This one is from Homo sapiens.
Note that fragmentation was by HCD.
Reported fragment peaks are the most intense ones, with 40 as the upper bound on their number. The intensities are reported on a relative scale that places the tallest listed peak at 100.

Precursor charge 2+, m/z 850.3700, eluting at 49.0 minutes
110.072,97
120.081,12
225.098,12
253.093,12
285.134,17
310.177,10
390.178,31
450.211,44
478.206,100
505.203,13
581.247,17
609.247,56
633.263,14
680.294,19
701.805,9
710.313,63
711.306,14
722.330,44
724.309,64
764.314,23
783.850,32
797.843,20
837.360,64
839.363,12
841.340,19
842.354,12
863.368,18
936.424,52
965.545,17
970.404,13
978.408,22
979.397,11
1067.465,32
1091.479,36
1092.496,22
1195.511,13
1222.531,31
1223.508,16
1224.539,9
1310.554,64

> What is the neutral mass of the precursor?
The value is 1698.725 Da, the product of (m/z − 1.00728) and 2.

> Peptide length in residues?
It contains 14 residues.

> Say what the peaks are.
y3 +HFS	390.18
y4 +D	505.20
y5 +Q	633.26
y6 +M	764.31
y7 +V	863.37
y8 +D	978.41
y9 +L	1091.48
y10 +M	1222.53
y11²⁺ +H	680.29
b4	478.21
b5 +M	609.25
b6 +L	722.33
b7 +D	837.36
b8 +V	936.42
b9 +M	1067.47
b10 +Q	1195.51
b11 +D	1310.55
b12²⁺ +H	724.31
b13²⁺ +F	797.84
a4	450.21
a5	581.25
internal DH-CO	225.10
internal DH	253.09
internal HF	285.13
imm. H	110.07
imm. F	120.08

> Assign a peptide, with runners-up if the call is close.
(-17.03)-QQTHMLDVMQDHFS 0.99